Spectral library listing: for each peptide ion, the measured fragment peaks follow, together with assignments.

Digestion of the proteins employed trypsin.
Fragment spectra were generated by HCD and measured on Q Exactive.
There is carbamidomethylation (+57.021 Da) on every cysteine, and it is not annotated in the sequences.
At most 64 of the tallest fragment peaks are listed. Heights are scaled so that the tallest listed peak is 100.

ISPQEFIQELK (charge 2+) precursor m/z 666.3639
mz:101.071 abundance:17 assignment:imm Q
mz:102.056 abundance:11 assignment:imm E
mz:110.072 abundance:12
mz:115.087 abundance:12
mz:120.081 abundance:36 assignment:imm F
mz:129.103 abundance:37 assignment:y1-H2O
mz:130.087 abundance:18 assignment:y1-NH3
mz:131.118 abundance:81
mz:136.076 abundance:27
mz:143.118 abundance:13
mz:147.113 abundance:38 assignment:y1
mz:173.129 abundance:34 assignment:a2
mz:175.119 abundance:11
mz:183.114 abundance:11 assignment:b2-H2O
mz:187.144 abundance:11
mz:198.124 abundance:10
mz:200.140 abundance:13
mz:201.087 abundance:12
mz:201.124 abundance:37 assignment:b2
mz:207.113 abundance:13
mz:208.097 abundance:15
mz:215.139 abundance:21
mz:225.123 abundance:32
mz:226.119 abundance:39
mz:228.135 abundance:11
mz:229.118 abundance:24
mz:234.145 abundance:52
mz:242.150 abundance:100
mz:243.134 abundance:11
mz:244.166 abundance:11
mz:260.197 abundance:17 assignment:y2
mz:341.220 abundance:10
mz:349.174 abundance:11
mz:355.162 abundance:13 assignment:PQE internal
mz:436.205 abundance:15
mz:517.296 abundance:13 assignment:y4
mz:557.792 abundance:20 assignment:y9-NH3^2
mz:564.265 abundance:10
mz:566.308 abundance:83 assignment:y9^2
mz:678.308 abundance:29
mz:706.834 abundance:9
mz:748.389 abundance:9
mz:763.878 abundance:16
mz:777.462 abundance:17
mz:791.393 abundance:19
mz:813.371 abundance:10
mz:819.391 abundance:10
mz:827.896 abundance:15
mz:828.393 abundance:22
mz:834.400 abundance:13
mz:836.377 abundance:12
mz:872.413 abundance:12
mz:877.433 abundance:30
mz:877.935 abundance:42
mz:906.493 abundance:41 assignment:y7
mz:932.951 abundance:9
mz:933.451 abundance:14
mz:961.496 abundance:19
mz:975.527 abundance:10
mz:983.475 abundance:14
mz:1034.556 abundance:23 assignment:y8
mz:1035.546 abundance:10
mz:1084.525 abundance:22
mz:1131.603 abundance:23 assignment:y9
Certainty: 0.99

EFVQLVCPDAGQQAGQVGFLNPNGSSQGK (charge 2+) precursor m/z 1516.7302
mz:228.135 abundance:11 assignment:VQ internal
mz:242.150 abundance:7 assignment:QL internal
mz:277.119 abundance:12 assignment:b2
mz:301.490 abundance:6
mz:332.194 abundance:6 assignment:y3
mz:341.220 abundance:12 assignment:VQL internal
mz:358.177 abundance:12 assignment:b3-H2O
mz:375.200 abundance:9 assignment:FVQ internal
mz:376.188 abundance:13 assignment:b3
mz:419.228 abundance:14 assignment:y4
mz:486.235 abundance:17 assignment:b4-H2O
mz:488.288 abundance:6 assignment:FVQL internal
mz:489.273 abundance:7
mz:504.246 abundance:17 assignment:b4
mz:506.255 abundance:9 assignment:y5
mz:563.279 abundance:22 assignment:y6
mz:572.310 abundance:6
mz:589.337 abundance:8 assignment:a5
mz:597.266 abundance:6 assignment:PDAGQQ internal
mz:599.320 abundance:18 assignment:b5-H2O
mz:600.315 abundance:18
mz:617.331 abundance:43 assignment:b5
mz:629.237 abundance:5
mz:668.295 abundance:5
mz:677.320 abundance:5 assignment:y7
mz:698.385 abundance:7 assignment:b6-H2O
mz:716.400 abundance:23 assignment:b6
mz:757.358 abundance:11
mz:774.375 abundance:100 assignment:y8
mz:777.357 abundance:7
mz:828.328 abundance:5
mz:853.377 abundance:8
mz:871.396 abundance:11 assignment:y9-NH3
mz:876.431 abundance:9 assignment:b7
mz:888.417 abundance:48 assignment:y9
mz:952.450 abundance:7
mz:1001.505 abundance:17 assignment:y10
mz:1079.504 abundance:7
mz:1112.470 abundance:6
mz:1148.572 abundance:9 assignment:y11
mz:1159.558 abundance:11
mz:1160.038 abundance:5
mz:1188.564 abundance:5 assignment:y12-NH3
mz:1205.592 abundance:38 assignment:y12
mz:1206.596 abundance:40 assignment:y12 iso1
mz:1269.604 abundance:5
mz:1304.665 abundance:13 assignment:y13
mz:1383.658 abundance:7
mz:1384.665 abundance:7
mz:1473.677 abundance:6
mz:1489.738 abundance:16 assignment:y15
mz:1490.743 abundance:18 assignment:y15 iso1
mz:1543.720 abundance:4 assignment:b14
mz:1544.710 abundance:5
mz:1560.782 abundance:11 assignment:y16
mz:1672.795 abundance:5
mz:1689.820 abundance:6
mz:1874.906 abundance:9
mz:1945.936 abundance:7
mz:2141.001 abundance:5
mz:2157.035 abundance:12 assignment:y22
mz:2158.037 abundance:25 assignment:y22 iso1
mz:2159.971 abundance:5
mz:2318.037 abundance:15
Certainty: 0.99